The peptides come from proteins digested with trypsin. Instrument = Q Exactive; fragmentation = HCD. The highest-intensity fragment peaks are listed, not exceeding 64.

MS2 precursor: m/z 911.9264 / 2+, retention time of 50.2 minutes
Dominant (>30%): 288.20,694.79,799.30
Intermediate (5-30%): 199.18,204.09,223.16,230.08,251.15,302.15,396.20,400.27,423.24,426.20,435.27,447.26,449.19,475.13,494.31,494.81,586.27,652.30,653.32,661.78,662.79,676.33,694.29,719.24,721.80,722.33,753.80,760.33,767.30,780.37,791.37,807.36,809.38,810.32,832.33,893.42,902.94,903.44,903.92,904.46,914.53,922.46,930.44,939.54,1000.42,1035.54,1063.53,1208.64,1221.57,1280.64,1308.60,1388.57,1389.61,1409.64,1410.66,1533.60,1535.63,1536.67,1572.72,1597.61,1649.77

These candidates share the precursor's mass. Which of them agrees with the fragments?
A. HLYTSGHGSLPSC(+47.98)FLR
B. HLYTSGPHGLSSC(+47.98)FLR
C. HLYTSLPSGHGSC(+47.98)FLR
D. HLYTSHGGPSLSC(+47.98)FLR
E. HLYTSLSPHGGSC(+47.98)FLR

B = HLYTSGPHGLSSC(+47.98)FLR. Looking at matched b and y ions, we get 11 for A, 15 for B, 11 for C, 11 for D and 11 for E.

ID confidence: good, 90%
Fragment matches:
223.16	a2
251.15	b2
288.20	y2
396.20	b3-H2O
435.27	y3
586.27	y4
694.79	b13(2+)
760.33	y6
893.42	b8
902.94	precursor-H2O(2+)
903.44	precursor-H2O(2+) iso1
930.44	y8
1035.54	a10
1063.53	b10
1221.57	y11
1308.60	y12
1388.57	b13
1409.64	y13
1535.63	b14
1572.72	y14